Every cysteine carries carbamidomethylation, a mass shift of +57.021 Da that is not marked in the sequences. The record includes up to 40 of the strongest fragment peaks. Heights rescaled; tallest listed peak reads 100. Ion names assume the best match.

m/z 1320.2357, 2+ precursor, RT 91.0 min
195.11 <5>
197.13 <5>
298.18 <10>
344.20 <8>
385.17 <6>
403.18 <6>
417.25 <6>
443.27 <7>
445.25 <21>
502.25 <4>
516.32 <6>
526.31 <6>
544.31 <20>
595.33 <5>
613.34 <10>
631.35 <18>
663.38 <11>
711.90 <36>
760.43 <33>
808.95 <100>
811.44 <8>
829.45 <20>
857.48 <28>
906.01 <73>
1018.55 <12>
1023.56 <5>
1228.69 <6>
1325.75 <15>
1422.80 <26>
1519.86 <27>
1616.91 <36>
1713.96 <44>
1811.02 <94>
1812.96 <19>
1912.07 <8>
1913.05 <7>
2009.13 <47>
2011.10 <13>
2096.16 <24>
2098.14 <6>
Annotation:
* 1018.55 = y10+
* 1228.69 = y12+ +PL
* 1325.75 = y13+ +P
* 663.38 = y13++
* 1422.80 = y14+ +P
* 711.90 = y14++
* 1519.86 = y15+ +P
* 760.43 = y15++
* 1616.91 = y16+ +P
* 808.95 = y16++
* 1713.96 = y17+ +P
* 857.48 = y17++
* 1811.02 = y18+ +P
* 906.01 = y18++
* 1912.07 = y19+ +T
* 2009.13 = y20+ +P
* 2096.16 = y21+ +S
* 298.18 = b3+ +TPV
* 445.25 = b4+ +F
* 544.31 = b5+ +V
* 631.35 = b6+ +S
* 829.45 = b8+ +PT
* 1023.56 = b10+ +PP
* 526.31 = b5-H2O+
* 613.34 = b6-H2O+
* 811.44 = b8-H2O+
* 417.25 = a4+
* 516.32 = a5+
* 195.11 = int(PP)
* 197.13 = int(PV)
* 344.20 = int(PVF)
* 443.27 = int(PVFV)
Candidate peptides:
- TPVFVSPTPPPPPPPLPSALSTSSLR | very strong
Modified residues: none
Molecular formula: C123H195N29O35
Precursor mass error: +7.5 ppm
Cleavages seen: 13 of 25
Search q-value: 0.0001
Neutral mass: 2638.457 Da

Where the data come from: The sample was prepared from Homo sapiens. Conditions of this sample: material: cells; extract: anti-Flag immunoprecipitation. Digestion was done with trypsin. Mass spectrometer Q Exactive HF, fragmentation HCD.